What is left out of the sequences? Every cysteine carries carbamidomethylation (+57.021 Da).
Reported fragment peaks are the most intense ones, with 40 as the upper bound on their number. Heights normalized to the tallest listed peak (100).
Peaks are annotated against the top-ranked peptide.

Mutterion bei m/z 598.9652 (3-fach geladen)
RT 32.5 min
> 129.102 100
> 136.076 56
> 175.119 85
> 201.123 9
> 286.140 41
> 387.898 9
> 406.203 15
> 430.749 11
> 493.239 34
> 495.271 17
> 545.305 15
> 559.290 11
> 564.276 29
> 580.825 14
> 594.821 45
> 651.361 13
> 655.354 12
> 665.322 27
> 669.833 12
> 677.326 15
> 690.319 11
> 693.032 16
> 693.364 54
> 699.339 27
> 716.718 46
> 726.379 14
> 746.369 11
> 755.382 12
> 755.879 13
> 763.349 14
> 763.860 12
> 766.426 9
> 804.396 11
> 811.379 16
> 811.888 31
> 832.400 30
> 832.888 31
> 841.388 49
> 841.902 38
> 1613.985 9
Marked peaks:
* 175.119 = y1 +R
* 430.749 = y6++
* 495.271 = y7++ +E
* 755.382 = y11++
* 286.140 = b3 +IGD
* 690.319 = y10-NH3++
* 746.369 = y11-H2O++
* 832.400 = y13-H2O++
* 832.888 = y13-NH3++
* 136.076 = imm. Y
* 755.879 = y11++ iso1
Sequence: IGDLYEDEMRELRR (confidence 90%)
Precursor error: +0.4 ppm
Intensity explained: 31%
Bond coverage: 4 of 13
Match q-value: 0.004
Taxon: Salmo salar

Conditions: Organism of origin: Salmo salar. Experimental condition: material: skin mucus; time: 7 weeks of feeding. Enzyme used for proteolysis: trypsin. The instrument was Q Exactive, and the fragmentation method was HCD.